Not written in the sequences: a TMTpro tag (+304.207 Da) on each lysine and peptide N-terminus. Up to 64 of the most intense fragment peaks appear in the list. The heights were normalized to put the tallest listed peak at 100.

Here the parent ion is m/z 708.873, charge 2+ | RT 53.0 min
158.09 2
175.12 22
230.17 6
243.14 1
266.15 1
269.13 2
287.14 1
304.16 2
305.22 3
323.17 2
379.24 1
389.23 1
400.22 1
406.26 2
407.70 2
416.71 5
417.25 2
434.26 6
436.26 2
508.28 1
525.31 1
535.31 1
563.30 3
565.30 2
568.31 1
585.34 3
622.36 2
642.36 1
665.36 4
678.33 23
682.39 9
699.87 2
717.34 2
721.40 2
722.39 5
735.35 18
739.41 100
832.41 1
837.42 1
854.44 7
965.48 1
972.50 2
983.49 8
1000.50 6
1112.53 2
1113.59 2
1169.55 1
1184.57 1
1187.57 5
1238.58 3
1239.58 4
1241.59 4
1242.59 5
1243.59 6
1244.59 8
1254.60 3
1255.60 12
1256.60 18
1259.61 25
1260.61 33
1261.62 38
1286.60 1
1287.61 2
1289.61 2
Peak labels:
* 739.41 = y7
* 678.33 = b3
* 175.12 = y1
* 735.35 = b4
* 682.39 = y6
* 983.49 = y9
* 854.44 = y8
* 1000.50 = b7
* 434.26 = b1
* 722.39 = y7-NH3
* 665.36 = y6-NH3
* 305.22 = intact tag
* 563.30 = b2
* 585.34 = y5
* 972.50 = a7
* 717.34 = b4-H2O
* 304.16 = y2
* 721.40 = y7-H2O
* 406.26 = a1
* 699.87 = parent-H2O++
* 158.09 = y1-NH3
* 417.25 = y3
* 1113.59 = b8
* 323.17 = GPPA internal
* 266.15 = PPA internal
* 832.41 = b5
* 287.14 = y2-NH3
* 400.22 = y3-NH3
* 508.28 = PPALE internal
* 568.31 = y5-NH3
* 837.42 = y8-NH3
* 535.31 = a2
* 379.24 = PPAL internal
* 965.48 = y9-H2O
* 243.14 = LE internal
Proposed peptides: {"EEDGPPALER": 0.99}
PTMs: only the fixed ones
Molecular formula: C54[13C]7H98N14[15N]2O22
Calculated monoisotopic mass: 1415.7217 Da
Share of listed intensity explained: 56%
Taxon: Mus musculus
Neutral mass: 1415.731 Da

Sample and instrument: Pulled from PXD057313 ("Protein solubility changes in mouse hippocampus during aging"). The sample comes from Mus musculus. Experimental condition: run type: fraction series; material: hippocampus; fraction: 9. Enzyme used for proteolysis: trypsin. Acquisition details: instrument Orbitrap Exploris 480, fragmentation HCD.